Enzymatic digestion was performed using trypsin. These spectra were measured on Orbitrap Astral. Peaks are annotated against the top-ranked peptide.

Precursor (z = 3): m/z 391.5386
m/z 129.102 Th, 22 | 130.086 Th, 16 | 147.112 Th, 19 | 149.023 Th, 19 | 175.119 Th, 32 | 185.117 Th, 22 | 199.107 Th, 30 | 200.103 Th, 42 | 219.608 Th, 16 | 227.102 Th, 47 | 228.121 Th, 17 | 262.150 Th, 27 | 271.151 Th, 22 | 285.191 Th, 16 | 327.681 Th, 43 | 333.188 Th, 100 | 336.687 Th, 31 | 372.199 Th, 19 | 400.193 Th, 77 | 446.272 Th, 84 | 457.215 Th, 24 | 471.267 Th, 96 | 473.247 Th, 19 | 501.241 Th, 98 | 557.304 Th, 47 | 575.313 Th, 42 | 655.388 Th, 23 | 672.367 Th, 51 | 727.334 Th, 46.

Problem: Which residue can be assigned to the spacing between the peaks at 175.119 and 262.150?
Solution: The observed gap, 87.031, agrees with the residue mass of serine (S), 87.032.

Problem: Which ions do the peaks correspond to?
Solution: 175.119 y1, 262.150 y2, 333.188 y3, 446.272 y4, 575.313 y5, 672.367 y6, 336.687 y6^2, 271.151 b2, 400.193 b3, 501.241 b4, 727.334 b6, 557.304 y5-H2O, 327.681 y6-H2O^2, 372.199 a3, 473.247 a4, 199.107 internal-TP, 227.102 internal-PE

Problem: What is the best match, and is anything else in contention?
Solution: RNETPELASR
ID confidence: 99%